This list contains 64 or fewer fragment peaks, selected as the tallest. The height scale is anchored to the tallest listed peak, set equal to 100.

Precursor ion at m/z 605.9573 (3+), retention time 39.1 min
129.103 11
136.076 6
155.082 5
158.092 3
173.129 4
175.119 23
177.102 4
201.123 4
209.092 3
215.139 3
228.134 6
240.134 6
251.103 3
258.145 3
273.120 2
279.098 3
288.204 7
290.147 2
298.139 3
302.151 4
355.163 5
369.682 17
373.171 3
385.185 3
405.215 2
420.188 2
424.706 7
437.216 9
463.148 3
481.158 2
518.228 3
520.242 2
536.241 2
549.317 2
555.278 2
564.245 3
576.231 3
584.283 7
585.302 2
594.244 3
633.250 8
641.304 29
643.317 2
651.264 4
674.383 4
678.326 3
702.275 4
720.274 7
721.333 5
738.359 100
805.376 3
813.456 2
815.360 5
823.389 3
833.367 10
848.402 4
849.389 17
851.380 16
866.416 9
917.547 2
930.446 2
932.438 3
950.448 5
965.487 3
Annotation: 136.08 imm Y | 155.08 int. PG | 158.09 y1-17 | 173.13 int. SL-28 | 175.12 y1 | 201.12 int. SL | 228.13 int. VQ | 240.13 b2-18 | 251.10 int. DY-28 | 258.15 b2 | 273.12 y2-17 | 279.10 int. DY | 290.15 y2 | 302.15 int. PGF | 355.16 b3-18 | 369.68 y6^2 | 373.17 b3 | 420.19 y3-17 | 424.71 y7-18^2 | 437.22 y3 | 481.16 int. DYDS | 518.23 b4-18 | 520.24 y13^3 | 536.24 b4 | 564.25 int. PGFFD | 584.28 y4 | 633.25 b5-18 | 641.30 y5 | 651.26 b5 | 721.33 y6-17 | 738.36 y6 | 823.39 a7 | 833.37 b7-18 | 848.40 y7-18 | 849.39 y7-17 | 851.38 b7 | 866.42 y7 | 932.44 b8-18 | 950.45 b8 | 965.49 y8
Top hit: EKDYDSLVQPGFFDR 0.99
Chemical formula: C82H118N20O27
Mass error: +1.4 ppm
Bond coverage: 12 of 14
Neutral mass: 1814.850 Da
Stretches of unproven order: E1-K2, S6-L7

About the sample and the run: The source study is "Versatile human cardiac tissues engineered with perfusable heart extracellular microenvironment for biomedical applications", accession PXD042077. The sample originates from Sus scrofa domesticus. Conditions of this sample: material: decellularized heart extracellular matrix hydrogel. The proteins had been digested by trypsin. Instrument: Q Exactive HF; fragmentation: HCD.